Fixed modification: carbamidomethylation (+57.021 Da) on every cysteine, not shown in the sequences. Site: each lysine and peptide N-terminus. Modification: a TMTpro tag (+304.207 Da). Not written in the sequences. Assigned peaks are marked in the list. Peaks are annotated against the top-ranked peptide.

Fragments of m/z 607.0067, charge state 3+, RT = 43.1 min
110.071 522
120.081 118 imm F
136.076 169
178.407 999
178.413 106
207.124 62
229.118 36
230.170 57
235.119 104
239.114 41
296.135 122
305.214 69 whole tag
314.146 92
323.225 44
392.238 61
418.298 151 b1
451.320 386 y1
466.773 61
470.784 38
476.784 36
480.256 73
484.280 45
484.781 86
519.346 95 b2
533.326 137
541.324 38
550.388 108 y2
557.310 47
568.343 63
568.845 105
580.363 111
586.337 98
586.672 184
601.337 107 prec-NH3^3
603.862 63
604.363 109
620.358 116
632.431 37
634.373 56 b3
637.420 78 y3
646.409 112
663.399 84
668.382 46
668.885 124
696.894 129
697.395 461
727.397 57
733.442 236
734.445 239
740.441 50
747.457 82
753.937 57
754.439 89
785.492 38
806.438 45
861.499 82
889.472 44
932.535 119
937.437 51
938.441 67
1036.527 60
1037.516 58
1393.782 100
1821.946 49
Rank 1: LTDNGTEFSVK
Posterior probability: 98%
Modified residues: only the fixed ones | Calculated monoisotopic mass: 1818.0020 Da | Backbone bonds with an ion: 6 of 10 | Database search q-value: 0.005 | Protein match: Kinesin-like protein KIF11 (KIF11, P52732) | Protein positions: 147-157 | Observed mass: 1817.998 Da | Stretches of unproven order: N4-F8

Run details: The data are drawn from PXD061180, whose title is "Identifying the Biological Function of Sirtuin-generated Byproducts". The origin of the sample is Homo sapiens. Digestion: trypsin. Acquired on Orbitrap Fusion Lumos with HCD.